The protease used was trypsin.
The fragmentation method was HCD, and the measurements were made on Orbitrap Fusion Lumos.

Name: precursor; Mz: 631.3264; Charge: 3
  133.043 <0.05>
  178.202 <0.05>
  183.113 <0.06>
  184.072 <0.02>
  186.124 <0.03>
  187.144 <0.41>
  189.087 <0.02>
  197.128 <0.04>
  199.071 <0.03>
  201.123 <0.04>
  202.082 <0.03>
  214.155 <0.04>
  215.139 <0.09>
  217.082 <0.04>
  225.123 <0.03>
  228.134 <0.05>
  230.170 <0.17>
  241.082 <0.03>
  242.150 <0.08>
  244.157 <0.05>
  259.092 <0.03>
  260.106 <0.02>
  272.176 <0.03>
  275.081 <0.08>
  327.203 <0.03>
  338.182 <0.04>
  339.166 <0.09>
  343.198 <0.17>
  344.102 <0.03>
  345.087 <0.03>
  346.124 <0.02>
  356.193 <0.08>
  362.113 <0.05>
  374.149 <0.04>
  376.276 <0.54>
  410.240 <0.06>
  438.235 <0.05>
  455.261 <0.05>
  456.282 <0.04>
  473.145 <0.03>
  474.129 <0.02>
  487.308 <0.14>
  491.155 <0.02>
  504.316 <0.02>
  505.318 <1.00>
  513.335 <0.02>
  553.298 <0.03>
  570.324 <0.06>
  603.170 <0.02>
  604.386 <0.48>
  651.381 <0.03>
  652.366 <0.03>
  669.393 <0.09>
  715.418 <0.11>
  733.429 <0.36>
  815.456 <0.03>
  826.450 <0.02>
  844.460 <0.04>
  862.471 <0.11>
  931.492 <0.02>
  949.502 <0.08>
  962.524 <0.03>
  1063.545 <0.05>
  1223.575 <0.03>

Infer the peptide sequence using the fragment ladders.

Converting the precursor at m/z 631.3264 (3+) to neutral mass gives 1890.957 Da.

From a start of water plus a proton (19.018), the y ions read from the C-terminal end:
y1 376.276: +357.258 = K(+229.16)
y2 505.318: +129.042 = E
y3 604.386: +99.068 = V
y4 733.429: +129.043 = E
y5 862.471: +129.042 = E
y6 949.502: +87.031 = S
y7 1063.545: +114.043 = N
y8 1223.575: +160.030 = C(+57.02)
Final y -> MH+: 668.39 = a gap, left open

b series from the N-terminal end, starting value H+ (1.007):
b2 215.139: +214.132 = a gap that could be L/I + T
b3 343.198: +128.059 = Q
b4 456.282: +113.084 = L/I
b5 570.324: +114.042 = N
b6 669.393: +99.069 = V

So far the sequence reads <gap 214.132>QLNVC(cam)NSEEVEK(tmt), with masses in place of the unread parts. Any L could be I.

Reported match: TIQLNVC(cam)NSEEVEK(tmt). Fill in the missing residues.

The gap of 214.132 is TI, calculated 214.132.
The peptide's calculated mass is 1890.956 Da.

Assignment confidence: 99%
Marked peaks: 376.28 (y1); 505.32 (y2); 604.39 (y3); 733.43 (y4); 862.47 (y5); 949.50 (y6); 1063.55 (y7); 1223.58 (y8); 215.14 (b2); 343.20 (b3); 456.28 (b4); 570.32 (b5); 669.39 (b6); 487.31 (y2-18); 244.16 (y2-18^2+); 715.42 (y4-18); 844.46 (y5-18); 931.49 (y6-18); 197.13 (b2-18); 553.30 (b5-17); 651.38 (b6-18); 652.37 (b6-17); 187.14 (a2); 184.07 (int(NS-18)); 189.09 (int(SE-28)); 199.07 (int(SE-18)); 202.08 (int(NS)); 214.16 (int(IQ-28)); 217.08 (int(SE)); 228.13 (int(LN)); 241.08 (int(EE-18)); 242.15 (int(IQ)); 259.09 (int(EE)); 260.11 (int(VC(cam))); 275.08 (int(C(cam)N)); 327.20 (int(LNV)); 344.10 (int(C(cam)NS-18)); 346.12 (int(SEE)); 356.19 (int(QLN)); 362.11 (int(C(cam)NS)); 374.15 (int(NVC(cam))); 455.26 (int(QLNV)); 491.16 (int(C(cam)NSE)); 133.04 (immonium C(cam)); 230.17 (intact tag)